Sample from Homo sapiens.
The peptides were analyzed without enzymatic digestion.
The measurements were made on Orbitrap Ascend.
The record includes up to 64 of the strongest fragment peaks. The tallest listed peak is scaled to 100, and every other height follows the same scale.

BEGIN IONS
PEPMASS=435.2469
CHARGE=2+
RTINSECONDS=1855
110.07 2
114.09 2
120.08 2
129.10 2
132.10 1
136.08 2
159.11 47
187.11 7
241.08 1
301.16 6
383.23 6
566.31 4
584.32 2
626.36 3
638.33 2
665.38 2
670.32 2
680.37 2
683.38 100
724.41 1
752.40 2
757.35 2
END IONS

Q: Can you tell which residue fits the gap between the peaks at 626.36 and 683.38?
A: Difference 57.02, in line with glycine (G) (residue mass 57.02).

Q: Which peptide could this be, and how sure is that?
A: SVGSRPPAV (0.99)

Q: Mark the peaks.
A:
159.11: a2
187.11: b2
301.16: internal GSR
383.23: y4
566.31: b6-H2O
584.32: b6
626.36: y6
665.38: y7-H2O
683.38: y7
724.41: a8
752.40: b8

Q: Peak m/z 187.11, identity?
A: Ion b2 is the peak at m/z 187.11: the first 2 residues (SV), charge 1+.

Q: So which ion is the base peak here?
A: The m/z 683.38 peak is y7, meaning the last 7 residues (GSRPPAV), charge 1+.